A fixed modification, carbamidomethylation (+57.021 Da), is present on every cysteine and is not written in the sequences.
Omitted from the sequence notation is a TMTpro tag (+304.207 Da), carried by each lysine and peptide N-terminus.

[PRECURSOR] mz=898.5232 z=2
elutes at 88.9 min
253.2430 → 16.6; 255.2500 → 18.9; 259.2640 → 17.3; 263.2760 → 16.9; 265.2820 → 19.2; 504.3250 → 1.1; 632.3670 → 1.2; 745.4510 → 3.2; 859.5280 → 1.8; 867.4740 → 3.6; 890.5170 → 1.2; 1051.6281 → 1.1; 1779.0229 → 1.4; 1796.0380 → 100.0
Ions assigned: b3 632.3670; b4 745.4510; y5 867.4740; p 1796.0380
Peptide: QAQILASEAEK [90%]
PTMs: only the fixed ones
Theoretical neutral mass: 1795.0337 Da
Error: -1.0 ppm
Explained intensity: 53%
Backbone bonds with an ion: 3 of 10
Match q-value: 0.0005
Precursor neutral mass: 1795.032 Da
Order not fixed by the main ion series: Q1-Q3, L5-A6, S7-K11

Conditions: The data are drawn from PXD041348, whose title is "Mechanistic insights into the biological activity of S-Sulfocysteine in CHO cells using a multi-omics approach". The sample derives from Cricetulus griseus. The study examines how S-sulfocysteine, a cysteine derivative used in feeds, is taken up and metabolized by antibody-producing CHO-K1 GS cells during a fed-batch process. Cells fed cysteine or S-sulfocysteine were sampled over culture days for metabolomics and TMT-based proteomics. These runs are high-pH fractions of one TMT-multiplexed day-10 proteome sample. Recorded for this sample: run type: fraction series; strain: CHO-K1 GS; material: cells; extract: tryptic peptides, high pH reversed-phase fraction; fraction: fraction 2. The digesting enzyme was trypsin. These spectra were measured on timsTOF Pro.